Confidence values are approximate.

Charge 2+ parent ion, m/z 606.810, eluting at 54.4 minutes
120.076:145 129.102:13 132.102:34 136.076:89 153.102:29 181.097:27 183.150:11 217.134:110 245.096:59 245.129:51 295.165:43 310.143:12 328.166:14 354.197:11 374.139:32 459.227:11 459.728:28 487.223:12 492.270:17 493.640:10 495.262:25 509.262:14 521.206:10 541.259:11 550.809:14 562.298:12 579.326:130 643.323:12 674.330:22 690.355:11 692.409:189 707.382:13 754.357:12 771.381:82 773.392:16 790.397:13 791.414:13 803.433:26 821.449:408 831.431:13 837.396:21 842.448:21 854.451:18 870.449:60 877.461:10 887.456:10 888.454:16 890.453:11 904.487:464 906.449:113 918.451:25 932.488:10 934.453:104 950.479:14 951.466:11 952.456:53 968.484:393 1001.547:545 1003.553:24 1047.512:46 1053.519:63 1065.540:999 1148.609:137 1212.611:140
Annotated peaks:
y1 132.102
Y immonium 136.076
a2 217.134
int(PM[Oxidation]) 245.096
b2 245.129
y2 295.165
b3-CH4SO 328.166
int(PM[Oxidation]E) 374.139
b7++ 459.728
int(PM[Oxidation]EI) 487.223
b4 521.206
b8++ 541.259
y4-NH3 562.298
y4 579.326
int(PM[Oxidation]EIR) 643.323
y5 692.409
int(PM[Oxidation]EIRQ) 771.381
b6 790.397
y6-H2O 803.433
y6 821.449
b7-CH4SO 854.451
a7 890.453
y7-CH4SO 904.487
b7 918.451
y7-H2O 950.479
y7-NH3 951.466
y7 968.484
y8-CH4SO 1001.547
y8 1065.540
parent 1212.611
Hits: {"FPM[Oxidation]EIRQYL": "99%"}
Mods: oxidation on M3
Theoretical neutral mass: 1211.6009 Da
Intensity explained: 78%
Backbone bonds with an ion: 8 of 8
Source protein: Signal transducer and activator of transcription 1-alpha/beta (STAT1, P42224)

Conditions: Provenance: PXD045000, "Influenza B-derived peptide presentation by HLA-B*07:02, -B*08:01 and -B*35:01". Biological source: Homo sapiens. Sample details: strain: C1R.B*35:01; material: B-lymphoblastoid cells; genotype: transfected with HLA-B*35:01; treatment: uninfected; extract: HLA class I peptides immunopurified with W6/32 antibody; fraction: pool 4. Data were acquired on peptides that had not been treated with a protease. Instrument used: Q Exactive.